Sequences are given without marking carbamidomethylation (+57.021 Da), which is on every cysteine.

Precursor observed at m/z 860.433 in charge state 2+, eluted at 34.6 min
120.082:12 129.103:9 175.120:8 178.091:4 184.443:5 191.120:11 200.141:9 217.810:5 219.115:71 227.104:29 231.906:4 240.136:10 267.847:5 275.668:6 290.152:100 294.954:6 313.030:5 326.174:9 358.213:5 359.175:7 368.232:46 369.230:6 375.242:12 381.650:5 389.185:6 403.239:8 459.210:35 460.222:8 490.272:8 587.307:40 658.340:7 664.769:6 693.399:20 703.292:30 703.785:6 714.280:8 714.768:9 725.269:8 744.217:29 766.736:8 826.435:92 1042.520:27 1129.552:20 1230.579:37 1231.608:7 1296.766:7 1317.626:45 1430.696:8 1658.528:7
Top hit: FAALSTSSEPAAKPEVD
Posterior probability: 99%
Other candidates: nothing close
Elemental formula: C75H118N18O28
Backbone bonds with an ion: 10 of 16
Protein match: Large ribosomal subunit protein uL18m (MRPL18, Q9H0U6)
Residues: 21-37
Organism: Homo sapiens
Assigned peaks:
459.210 → y4
587.307 → y5
658.340 → y6
826.435 → y8
1042.520 → y10
1129.552 → y11
1230.579 → y12
1317.626 → y13
1430.696 → y14
219.115 → b2
290.152 → b3
403.239 → b4
490.272 → b5
191.120 → a2
375.242 → a4
200.141 → int(AK)
227.104 → int(EP)
240.136 → int(PAA)
326.174 → int(PEV)
368.232 → int(PAAK)
120.082 → immonium F

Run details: Taxonomy: Homo sapiens. The experiment used HCD for fragmentation.